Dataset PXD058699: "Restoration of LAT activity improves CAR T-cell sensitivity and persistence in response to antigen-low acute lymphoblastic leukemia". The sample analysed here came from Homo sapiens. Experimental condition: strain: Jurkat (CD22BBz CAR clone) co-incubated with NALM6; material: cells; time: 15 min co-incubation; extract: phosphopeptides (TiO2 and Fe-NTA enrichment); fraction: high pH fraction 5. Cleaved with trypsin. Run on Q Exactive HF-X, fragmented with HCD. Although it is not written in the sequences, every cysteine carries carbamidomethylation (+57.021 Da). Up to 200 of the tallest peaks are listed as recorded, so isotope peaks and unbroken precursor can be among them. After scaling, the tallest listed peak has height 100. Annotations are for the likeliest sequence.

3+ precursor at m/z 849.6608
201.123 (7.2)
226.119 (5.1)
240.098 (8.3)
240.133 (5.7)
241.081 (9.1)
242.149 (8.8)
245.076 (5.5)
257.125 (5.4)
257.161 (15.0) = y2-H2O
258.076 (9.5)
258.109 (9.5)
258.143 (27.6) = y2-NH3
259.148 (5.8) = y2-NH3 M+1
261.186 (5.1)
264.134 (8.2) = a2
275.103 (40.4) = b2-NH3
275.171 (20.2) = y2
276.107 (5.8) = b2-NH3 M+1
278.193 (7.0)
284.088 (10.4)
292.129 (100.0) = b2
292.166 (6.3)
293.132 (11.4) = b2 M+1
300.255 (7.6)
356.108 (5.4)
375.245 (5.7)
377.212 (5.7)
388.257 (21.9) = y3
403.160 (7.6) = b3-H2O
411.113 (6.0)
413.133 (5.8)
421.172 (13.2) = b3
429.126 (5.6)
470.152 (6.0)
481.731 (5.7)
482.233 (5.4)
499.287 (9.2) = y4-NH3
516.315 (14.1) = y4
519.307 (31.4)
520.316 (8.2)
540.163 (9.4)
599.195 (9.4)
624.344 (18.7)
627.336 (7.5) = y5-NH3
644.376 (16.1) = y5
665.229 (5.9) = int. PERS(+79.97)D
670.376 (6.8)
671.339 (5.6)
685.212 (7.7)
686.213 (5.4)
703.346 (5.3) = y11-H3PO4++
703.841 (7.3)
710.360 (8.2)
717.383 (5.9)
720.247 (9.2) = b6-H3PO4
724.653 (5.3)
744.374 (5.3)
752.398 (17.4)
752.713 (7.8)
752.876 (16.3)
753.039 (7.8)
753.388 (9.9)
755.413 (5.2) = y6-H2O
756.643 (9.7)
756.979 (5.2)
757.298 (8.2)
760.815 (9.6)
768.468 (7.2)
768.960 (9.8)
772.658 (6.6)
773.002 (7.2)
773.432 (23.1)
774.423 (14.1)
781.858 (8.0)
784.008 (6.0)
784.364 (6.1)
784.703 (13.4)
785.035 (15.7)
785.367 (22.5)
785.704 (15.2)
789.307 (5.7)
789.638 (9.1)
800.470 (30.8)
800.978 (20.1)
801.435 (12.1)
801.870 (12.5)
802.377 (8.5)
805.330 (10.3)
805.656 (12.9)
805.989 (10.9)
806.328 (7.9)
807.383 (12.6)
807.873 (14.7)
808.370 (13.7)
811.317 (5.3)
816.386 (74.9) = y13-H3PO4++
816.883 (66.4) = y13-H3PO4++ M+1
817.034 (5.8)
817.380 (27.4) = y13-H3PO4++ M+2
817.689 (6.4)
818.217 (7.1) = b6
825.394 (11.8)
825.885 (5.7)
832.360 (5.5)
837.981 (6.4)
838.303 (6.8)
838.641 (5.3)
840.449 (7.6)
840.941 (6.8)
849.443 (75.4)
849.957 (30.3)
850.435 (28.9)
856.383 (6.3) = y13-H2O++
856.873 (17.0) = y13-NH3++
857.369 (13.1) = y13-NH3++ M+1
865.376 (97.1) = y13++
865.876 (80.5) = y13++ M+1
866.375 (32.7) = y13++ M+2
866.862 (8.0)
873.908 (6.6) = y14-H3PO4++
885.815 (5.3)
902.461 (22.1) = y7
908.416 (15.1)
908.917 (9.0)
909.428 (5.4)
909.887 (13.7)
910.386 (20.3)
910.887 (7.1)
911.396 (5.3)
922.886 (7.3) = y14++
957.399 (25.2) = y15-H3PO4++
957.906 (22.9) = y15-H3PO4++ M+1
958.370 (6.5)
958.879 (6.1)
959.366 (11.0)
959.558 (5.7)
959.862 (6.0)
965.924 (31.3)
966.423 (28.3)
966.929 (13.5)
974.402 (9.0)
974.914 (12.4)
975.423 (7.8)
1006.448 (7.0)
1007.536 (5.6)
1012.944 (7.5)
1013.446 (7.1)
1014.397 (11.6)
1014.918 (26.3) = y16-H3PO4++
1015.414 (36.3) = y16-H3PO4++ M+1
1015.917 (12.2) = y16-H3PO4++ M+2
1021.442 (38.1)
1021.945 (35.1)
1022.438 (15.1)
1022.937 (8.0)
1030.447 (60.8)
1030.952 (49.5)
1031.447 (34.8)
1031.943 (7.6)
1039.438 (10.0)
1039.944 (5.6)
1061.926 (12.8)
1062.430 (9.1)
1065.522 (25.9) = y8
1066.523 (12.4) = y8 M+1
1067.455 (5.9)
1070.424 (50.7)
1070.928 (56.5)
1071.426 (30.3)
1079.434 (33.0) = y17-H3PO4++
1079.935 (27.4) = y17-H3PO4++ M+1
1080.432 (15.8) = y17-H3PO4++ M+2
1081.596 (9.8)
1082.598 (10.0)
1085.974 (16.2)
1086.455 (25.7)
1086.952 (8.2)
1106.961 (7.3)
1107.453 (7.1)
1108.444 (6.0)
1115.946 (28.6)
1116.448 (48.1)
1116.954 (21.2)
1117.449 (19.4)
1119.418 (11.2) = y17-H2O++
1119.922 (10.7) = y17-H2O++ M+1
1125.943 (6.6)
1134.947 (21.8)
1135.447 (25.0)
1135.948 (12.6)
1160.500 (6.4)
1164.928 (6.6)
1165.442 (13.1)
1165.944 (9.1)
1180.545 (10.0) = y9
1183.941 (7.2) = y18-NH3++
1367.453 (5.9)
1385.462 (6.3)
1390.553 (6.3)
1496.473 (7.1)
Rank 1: YQEDS(+79.97)DPERS(+79.97)DYEEQQLQK, probability 99%
Calculated mass: 2545.9524 Da; Precursor mass error: +3.2 ppm; Protein: RNA demethylase ALKBH5 (ALKBH5, Q6P6C2); Location: 60-78; Species: Homo sapiens; Order taken from the database: Y1-Q2, D4-S5, P7-S10, Q18-K19